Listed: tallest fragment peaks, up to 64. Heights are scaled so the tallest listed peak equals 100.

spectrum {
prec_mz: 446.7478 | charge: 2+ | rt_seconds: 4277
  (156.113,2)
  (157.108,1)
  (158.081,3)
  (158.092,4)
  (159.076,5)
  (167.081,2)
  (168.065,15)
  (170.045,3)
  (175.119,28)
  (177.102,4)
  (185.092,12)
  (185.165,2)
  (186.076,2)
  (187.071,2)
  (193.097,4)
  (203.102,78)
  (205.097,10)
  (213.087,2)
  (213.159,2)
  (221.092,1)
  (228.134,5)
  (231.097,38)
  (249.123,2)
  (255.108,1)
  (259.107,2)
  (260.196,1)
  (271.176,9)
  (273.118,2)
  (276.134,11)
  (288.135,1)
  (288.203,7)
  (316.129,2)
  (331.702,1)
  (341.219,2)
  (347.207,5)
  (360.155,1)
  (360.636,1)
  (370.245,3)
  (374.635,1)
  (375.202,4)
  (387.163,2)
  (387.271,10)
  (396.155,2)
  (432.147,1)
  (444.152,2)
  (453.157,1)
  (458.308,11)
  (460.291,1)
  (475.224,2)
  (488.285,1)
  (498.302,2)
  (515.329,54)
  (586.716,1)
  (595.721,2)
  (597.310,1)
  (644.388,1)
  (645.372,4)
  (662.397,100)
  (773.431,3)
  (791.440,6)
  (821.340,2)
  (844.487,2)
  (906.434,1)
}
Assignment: TEFGAVLR [firm]
Formula: C40H65N11O12 | Share of listed intensity explained: 81% | Cleavages seen: 7 of 7 | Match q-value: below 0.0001 | Taxon: Ruegeria pomeroyi | Order not fixed by the main ion series: none
Peak identities:
  157.108 y1-H2O
  158.092 y1-NH3
  175.119 y1
  177.102 internal FG-CO
  185.165 internal VL-CO
  203.102 a2
  205.097 internal FG
  213.087 b2-H2O
  213.159 internal VL
  228.134 internal GAV
  231.097 b2
  271.176 y2-NH3
  276.134 internal FGA
  288.203 y2
  331.702 y6 2+
  341.219 internal GAVL
  360.155 b3-H2O
  370.245 y3-NH3
  375.202 internal FGAV
  387.271 y3
  458.308 y4
  498.302 y5-NH3
  515.329 y5
  645.372 y6-NH3
  662.397 y6
  773.431 y7-H2O
  791.440 y7

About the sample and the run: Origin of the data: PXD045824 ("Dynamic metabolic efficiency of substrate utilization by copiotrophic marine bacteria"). Species listed for the study: Alteromonas macleodii and Ruegeria pomeroyi DSS-3. Recorded for this sample: strain: DSS-3; material: cells; medium: acetate. Proteolysis was carried out with trypsin. Instrument = Orbitrap Fusion.